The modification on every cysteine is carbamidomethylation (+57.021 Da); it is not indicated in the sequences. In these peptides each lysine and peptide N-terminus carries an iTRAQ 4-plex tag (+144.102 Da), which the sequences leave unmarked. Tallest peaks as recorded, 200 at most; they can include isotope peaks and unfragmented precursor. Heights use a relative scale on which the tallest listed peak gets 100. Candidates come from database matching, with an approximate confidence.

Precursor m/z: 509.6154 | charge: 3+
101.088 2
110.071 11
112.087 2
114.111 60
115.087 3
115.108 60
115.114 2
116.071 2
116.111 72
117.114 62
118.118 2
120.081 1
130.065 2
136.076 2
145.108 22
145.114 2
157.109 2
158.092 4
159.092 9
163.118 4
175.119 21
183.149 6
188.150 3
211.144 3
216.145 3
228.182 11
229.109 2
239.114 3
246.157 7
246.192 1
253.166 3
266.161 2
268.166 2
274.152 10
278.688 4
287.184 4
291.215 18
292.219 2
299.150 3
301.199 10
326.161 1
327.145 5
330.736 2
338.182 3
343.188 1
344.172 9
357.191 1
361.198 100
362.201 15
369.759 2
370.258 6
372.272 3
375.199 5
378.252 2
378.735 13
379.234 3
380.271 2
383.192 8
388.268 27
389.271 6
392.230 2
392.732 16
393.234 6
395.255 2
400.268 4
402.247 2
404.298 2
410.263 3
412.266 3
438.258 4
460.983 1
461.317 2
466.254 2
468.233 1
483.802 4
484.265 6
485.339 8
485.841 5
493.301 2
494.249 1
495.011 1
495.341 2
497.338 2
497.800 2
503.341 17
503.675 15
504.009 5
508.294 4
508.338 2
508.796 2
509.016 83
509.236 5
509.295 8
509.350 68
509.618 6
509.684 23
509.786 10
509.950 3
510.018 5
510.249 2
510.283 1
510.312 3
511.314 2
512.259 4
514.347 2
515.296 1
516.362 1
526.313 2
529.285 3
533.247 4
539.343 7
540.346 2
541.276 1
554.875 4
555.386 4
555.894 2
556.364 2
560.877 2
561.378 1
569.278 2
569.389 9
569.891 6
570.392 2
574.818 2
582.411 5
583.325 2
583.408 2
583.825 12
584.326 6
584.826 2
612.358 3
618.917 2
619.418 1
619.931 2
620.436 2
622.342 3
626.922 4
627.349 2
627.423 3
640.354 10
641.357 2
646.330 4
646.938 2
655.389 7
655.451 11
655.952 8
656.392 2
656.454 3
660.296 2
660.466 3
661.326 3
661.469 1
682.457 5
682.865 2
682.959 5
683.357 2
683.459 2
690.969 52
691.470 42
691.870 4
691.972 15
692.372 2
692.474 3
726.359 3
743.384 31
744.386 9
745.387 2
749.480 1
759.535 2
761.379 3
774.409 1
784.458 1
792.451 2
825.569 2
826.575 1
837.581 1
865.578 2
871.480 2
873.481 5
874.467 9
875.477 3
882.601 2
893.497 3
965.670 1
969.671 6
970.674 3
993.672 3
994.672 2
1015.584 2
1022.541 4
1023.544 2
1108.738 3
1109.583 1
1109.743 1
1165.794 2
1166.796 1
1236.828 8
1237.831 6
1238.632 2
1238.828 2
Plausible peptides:
1) ETHKPLGDWR - 0.99
Modifications: only the fixed ones | Formula: C63[13C]6H107N19[15N]2O18 | Precursor error: -0.1 ppm | From protein: Delta-1-pyrroline-5-carboxylate dehydrogenase, mitochondrial (Aldh4a1, Q8CHT0) | Position in protein: 548-557 | Species: Mus musculus | Precursor neutral mass: 1525.824 Da | Residues whose order the peaks leave open: none
Fragment annotation:
* 110.07 = Imm-H
* 112.09 = Imm-R-NH3
* 114.11 = tag reporter
* 115.11 = tag reporter
* 115.11 = tag reporter
* 116.11 = tag reporter
* 117.11 = tag reporter
* 118.12 = tag reporter M+1
* 145.11 = tag ion
* 157.11 = y_1-H2O
* 158.09 = y_1-NH3
* 159.09 = Imm-W
* 175.12 = y_1
* 246.16 = a_1
* 268.17 = internal-PLG
* 274.15 = b_1
* 343.19 = y_2-H2O
* 344.17 = y_2-NH3
* 357.19 = b_2-H2O
* 361.20 = y_2
* 362.20 = y_2 M+1
* 375.20 = b_2
* 383.19 = internal-PLGD
* 392.73 = b_4++
* 393.23 = b_4++ M+1
* 484.27 = a_3
* 493.30 = internal-THK-H2O
* 494.25 = b_3-H2O
* 497.80 = b_6++
* 509.62 = prec+++
* 509.95 = prec+++ M+1
* 510.28 = prec+++ M+2
* 511.31 = internal-THK
* 512.26 = b_3
* 526.31 = b_7++
* 533.25 = y_4
* 574.82 = b_8-H2O++
* 583.83 = b_8++
* 584.33 = b_8++ M+1
* 584.83 = b_8++ M+2
* 627.35 = y_9++
* 646.33 = y_5
* 726.36 = y_6-NH3
* 743.38 = y_6
* 744.39 = y_6 M+1
* 745.39 = y_6 M+2
* 784.46 = b_4
* 1015.58 = y_7

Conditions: The sample derives from Mus musculus. The sample: material: sperm; itraq mix: Cmtm4 knockout and wild type. The proteins underwent trypsin digestion. Data were collected on Q Exactive.